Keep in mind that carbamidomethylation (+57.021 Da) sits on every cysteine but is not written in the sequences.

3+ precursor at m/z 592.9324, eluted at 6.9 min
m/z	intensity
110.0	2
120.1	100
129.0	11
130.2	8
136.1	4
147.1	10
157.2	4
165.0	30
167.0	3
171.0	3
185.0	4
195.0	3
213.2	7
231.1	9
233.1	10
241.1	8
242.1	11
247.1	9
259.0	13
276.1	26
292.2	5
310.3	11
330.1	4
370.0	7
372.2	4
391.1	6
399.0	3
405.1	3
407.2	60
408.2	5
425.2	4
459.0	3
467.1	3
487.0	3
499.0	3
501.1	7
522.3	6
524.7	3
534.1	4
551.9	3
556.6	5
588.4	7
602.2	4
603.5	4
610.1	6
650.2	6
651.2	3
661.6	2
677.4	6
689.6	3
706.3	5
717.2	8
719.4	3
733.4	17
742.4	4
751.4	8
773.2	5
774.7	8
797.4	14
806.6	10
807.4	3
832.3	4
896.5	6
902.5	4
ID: FQEEMDTVM[+15.9949]KDPYK
Conf.: almost certain, 99%
Other possibilities: nothing close
Mods: oxidation on M9 | Chemical formula: C77H117N17O27S2 | Explained intensity: 49% | Precursor neutral mass: 1775.775 Da | Order not fixed by the main ion series: F1-Q2, M5-T7, M9-K10
Explained peaks: imm. F 120.1 | y3 407.2 | b2 276.1 | y6 797.4 | b2-NH3 259.0 | y1-H2O 129.0 | y2 310.3 | y1 147.1 | y12^2 751.4 | y4 522.3 | y7 896.5 | y3 M+1 408.2 | b4 534.1 | imm. Y 136.1 | b3 405.1

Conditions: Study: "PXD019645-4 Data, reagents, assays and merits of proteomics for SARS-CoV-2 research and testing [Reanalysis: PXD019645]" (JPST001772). The proteins were cleaved with trypsin. The measurements were made on Orbitrap Fusion Lumos. Expect fragment mass errors of up to 0.5 m/z.